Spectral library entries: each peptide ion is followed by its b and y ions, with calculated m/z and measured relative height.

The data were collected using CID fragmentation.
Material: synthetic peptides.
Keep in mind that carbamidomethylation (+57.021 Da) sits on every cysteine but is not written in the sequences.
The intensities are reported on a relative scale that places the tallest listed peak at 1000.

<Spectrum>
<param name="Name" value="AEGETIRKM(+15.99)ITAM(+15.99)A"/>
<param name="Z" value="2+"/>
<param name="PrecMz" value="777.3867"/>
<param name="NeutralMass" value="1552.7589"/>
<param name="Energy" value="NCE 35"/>
<mz>677.347 732.863 741.868 659.345 885.479 1145.598 669.295 584.315 757.384 573.303 601.283 1032.514 1317.683 953.491 1246.646 409.175 1066.575 308.127 387.151 488.199 522.259 623.827 648.836 797.390 1167.622 237.090 516.761</mz>
<I>1000 556 400 267 267 267 178 156 156 133 133 111 111 89 89 67 67 44 44 44 44 44 44 44 44 22 22</I>
<ion>"y12^2" "b13^2" "y13^2" "b12^2" "b8" "b10" "y6" "y10^2" "b7" "b10^2" "b6" "b9" "b12" "y8" "b11" "y4" "y9" "y3" "b4" "b5" "y5" "b11^2" "y11^2" "y7" "y10" "y2" "b9^2"</ion>
</Spectrum>

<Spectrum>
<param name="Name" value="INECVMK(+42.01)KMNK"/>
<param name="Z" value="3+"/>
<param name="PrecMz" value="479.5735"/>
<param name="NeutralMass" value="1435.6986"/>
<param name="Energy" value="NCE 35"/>
<mz>605.293 662.315 460.756 540.772 228.134 411.222 459.215 357.177 261.156 645.804 392.196 147.113 260.649 345.702 616.276 690.397 517.208 520.291 588.782</mz>
<I>1000 730 160 160 100 70 60 50 40 40 30 20 20 20 20 20 10 10 10</I>
<ion>"y9^2" "y10^2" "y7^2" "y8^2" "b2" "y6^2" "b7^2" "b3" "y2" "b10^2" "y3" "y1" "y4^2" "y5^2" "b5" "y5" "b4" "y4" "b9^2"</ion>
</Spectrum>

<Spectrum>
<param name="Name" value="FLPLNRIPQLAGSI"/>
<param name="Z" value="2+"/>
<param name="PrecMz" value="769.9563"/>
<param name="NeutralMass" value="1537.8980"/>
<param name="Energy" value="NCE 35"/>
<mz>639.880 685.388 854.525 704.409 741.441 632.382 696.422 660.893 1278.753 591.354 1079.636 596.864 798.472 1068.616 1192.720 261.160 460.277 540.322 1181.700 471.297 1263.757</mz>
<I>1000 360 360 350 190 170 90 80 80 50 50 40 40 40 40 20 20 20 20 10 10</I>
<ion>"y12^2" "y7" "b7" "b13^2" "b6" "b11^2" "y13^2" "b12^2" "y12" "y11^2" "b9" "b10^2" "y8" "y10" "b10" "b2" "y5" "b9^2" "y11" "b4" "b11"</ion>
</Spectrum>

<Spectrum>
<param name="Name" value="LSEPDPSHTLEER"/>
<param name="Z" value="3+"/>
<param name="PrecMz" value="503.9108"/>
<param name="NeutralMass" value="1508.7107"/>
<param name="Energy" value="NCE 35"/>
<mz>590.783 484.743 698.821 655.305 647.336 201.123 542.246 330.166 432.198 433.204 436.217 324.172 175.119 304.162 392.701 482.722 668.307</mz>
<I>1000 320 270 260 100 60 60 40 40 30 30 20 10 10 10 10 10</I>
<ion>"y10^2" "y8^2" "y12^2" "y11^2" "y5" "b2" "b5" "b3" "b8^2" "y3" "y7^2" "y5^2" "y1" "y2" "y6^2" "b9^2" "b12^2"</ion>
</Spectrum>

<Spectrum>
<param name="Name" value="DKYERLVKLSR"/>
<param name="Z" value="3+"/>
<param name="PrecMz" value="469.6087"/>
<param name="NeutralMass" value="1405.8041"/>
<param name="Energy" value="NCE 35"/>
<mz>582.348 436.295 500.817 503.330 375.235 452.748 244.129 175.119 262.151 407.193 516.795 573.338 602.398 904.489 252.169 346.672 358.245 403.214 536.235 715.482</mz>
<I>1000 203 165 152 114 63 38 25 25 25 25 25 25 25 13 13 13 13 13 13</I>
<ion>"y9^2" "y7^2" "y8^2" "y4" "y3" "b7^2" "b2" "y1" "y2" "b3" "b8^2" "b9^2" "y5" "b7" "y4^2" "b5^2" "y6^2" "b6^2" "b4" "y6"</ion>
</Spectrum>

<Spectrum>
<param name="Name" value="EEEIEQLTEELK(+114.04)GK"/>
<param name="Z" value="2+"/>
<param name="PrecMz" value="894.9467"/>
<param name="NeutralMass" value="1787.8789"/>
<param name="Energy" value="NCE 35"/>
<mz>918.489 1031.573 1288.674 817.441 1159.632 688.399 446.272 559.356 871.404 1585.759 765.904 388.135 701.383 758.320 1230.537 1343.621 1401.758 630.262 972.452 1101.495 501.219 644.841 830.425 1642.781 821.894 1530.801 259.092 580.320</mz>
<I>1000 570 540 430 430 350 300 240 180 170 150 100 100 100 100 100 100 80 80 70 50 50 50 30 20 20 10 10</I>
<ion>"y7" "y8" "y10" "y6" "y9" "y5" "y3" "y4" "b7" "b12" "y12^2" "b3" "y11^2" "b6" "b10" "b11" "y11" "b5" "b8" "b9" "b4" "y10^2" "y13^2" "b13" "b13^2" "y12" "b2" "y9^2"</ion>
</Spectrum>